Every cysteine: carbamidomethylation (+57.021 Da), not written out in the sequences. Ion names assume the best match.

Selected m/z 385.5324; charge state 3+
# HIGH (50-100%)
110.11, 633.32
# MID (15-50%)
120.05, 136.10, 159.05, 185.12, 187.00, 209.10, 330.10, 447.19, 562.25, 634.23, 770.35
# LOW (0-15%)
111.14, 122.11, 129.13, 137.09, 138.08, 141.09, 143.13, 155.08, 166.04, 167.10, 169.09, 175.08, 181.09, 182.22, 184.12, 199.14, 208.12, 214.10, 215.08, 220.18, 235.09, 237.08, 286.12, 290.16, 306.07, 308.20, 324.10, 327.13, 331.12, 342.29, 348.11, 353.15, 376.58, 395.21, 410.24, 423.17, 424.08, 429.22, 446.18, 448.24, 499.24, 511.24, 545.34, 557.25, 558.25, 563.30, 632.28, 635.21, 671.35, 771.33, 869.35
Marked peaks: 110.11 (imm H); 136.10 (imm Y); 167.10 (y1-H2O); 185.12 (y1); 187.00 (a2); 215.08 (b2); 286.12 (b3); 330.10 (y2-H2O); 348.11 (y2); 429.22 (y3-H2O); 447.19 (y3); 448.24 (y3 M+1); 562.25 (y4); 563.30 (y4 M+1); 633.32 (y5); 634.23 (y5 M+1); 770.35 (y6); 771.33 (y6 M+1); 869.35 (y7)
What it could be:
#1 VDAVHADVYR(+10) | 99%
Modified residues: a heavy SILAC label on R10; Formula: C44[13C]6H77N11[15N]4O16; Order taken from the database: V1-D2

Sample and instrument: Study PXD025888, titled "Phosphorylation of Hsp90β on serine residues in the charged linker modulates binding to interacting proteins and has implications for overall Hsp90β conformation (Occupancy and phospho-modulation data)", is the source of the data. Taxon: Homo sapiens. Instrument for these spectra: Orbitrap Fusion. Fragment tolerance: 0.5 m/z.